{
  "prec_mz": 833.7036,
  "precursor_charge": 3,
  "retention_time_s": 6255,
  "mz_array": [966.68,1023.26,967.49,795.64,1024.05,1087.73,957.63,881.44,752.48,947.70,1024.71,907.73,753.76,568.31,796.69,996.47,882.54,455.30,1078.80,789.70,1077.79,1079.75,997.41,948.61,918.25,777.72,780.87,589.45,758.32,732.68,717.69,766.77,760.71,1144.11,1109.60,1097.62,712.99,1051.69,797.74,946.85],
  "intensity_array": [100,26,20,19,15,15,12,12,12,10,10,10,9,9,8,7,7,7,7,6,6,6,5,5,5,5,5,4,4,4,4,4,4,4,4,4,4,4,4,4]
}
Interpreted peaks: 966.68 = y_16 2+; 1023.26 = y_17 2+; 1087.73 = y_18 2+; 957.63 = y_16-H2O 2+; 881.44 = y_7; 752.48 = y_6 or b_13 2+; 568.31 = b_5; 996.47 = y_8; 882.54 = y_7 isotope; 455.30 = b_4; 997.41 = y_8 isotope; 589.45 = y_5; 1144.11 = y_19 2+; 1109.60 = y_9
Candidates:
1) DPLELPEIPSNFIDEYNQDGR with a calcium ion in place of two protons (+37.947 Da); the site is not settled - 0.90
Source protein: DNA-directed RNA polymerase subunit beta (rpoB, Q5ZZS1) | Location: 1176-1196 | Species: Mesomycoplasma hyopneumoniae | Precursor neutral mass: 2498.089 Da

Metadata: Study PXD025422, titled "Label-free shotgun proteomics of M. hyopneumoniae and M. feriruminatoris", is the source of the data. Species in the dataset: Mesomycoplasma hyopneumoniae 232 and Mycoplasma feriruminatoris. Enzymatic digestion was performed using trypsin. MS2 spectra: CID, acquired on LTQ Orbitrap Velos. Fragment masses are of low resolution, good to about 0.5 m/z.